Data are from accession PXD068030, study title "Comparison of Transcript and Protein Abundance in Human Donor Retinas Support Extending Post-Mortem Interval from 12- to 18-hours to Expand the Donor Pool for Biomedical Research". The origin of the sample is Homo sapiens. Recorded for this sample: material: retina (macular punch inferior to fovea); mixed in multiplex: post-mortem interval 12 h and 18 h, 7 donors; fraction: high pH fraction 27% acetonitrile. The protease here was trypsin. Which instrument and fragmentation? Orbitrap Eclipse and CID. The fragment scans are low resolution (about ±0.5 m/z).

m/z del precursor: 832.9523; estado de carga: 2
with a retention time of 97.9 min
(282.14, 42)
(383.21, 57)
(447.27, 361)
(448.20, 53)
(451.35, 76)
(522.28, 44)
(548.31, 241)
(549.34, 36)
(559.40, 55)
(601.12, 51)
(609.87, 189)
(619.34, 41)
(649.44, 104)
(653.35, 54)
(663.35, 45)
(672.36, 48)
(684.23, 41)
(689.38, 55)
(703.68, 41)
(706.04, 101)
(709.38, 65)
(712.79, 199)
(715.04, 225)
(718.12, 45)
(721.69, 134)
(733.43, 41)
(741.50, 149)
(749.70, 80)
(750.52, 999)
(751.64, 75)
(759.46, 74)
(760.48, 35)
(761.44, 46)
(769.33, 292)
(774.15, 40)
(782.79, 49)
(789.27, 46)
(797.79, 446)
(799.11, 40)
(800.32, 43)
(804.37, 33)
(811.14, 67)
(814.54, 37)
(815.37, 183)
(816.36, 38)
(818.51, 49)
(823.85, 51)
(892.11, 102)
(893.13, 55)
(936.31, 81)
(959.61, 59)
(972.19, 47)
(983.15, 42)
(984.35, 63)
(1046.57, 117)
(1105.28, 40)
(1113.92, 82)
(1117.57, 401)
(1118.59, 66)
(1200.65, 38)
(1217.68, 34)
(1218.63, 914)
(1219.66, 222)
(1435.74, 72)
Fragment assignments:
y4: 447.27
y5 +T: 548.31
b4: 818.51
b7 +DLA: 1117.57
b8 +T: 1218.63
b3-H2O: 672.36
b8-H2O: 1200.65
y10 or b6: 1046.57
y4+i: 448.20
y5+i: 549.34
b7+i: 1118.59
b8+i: 1219.66
Top candidate: [TMTpro]-WQAQDLATPLAF (probable)
Molecular formula: C72[13C]7H118N16[15N]2O21; Calculated mass: 1663.8894 Da; Bond coverage: 3 of 11; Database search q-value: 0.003; Protein: NAD-dependent protein deacylase sirtuin-5, mitochondrial (SIRT5, Q9NXA8); Protein's organism: Homo sapiens; Peptide ends: one end was not made by the enzyme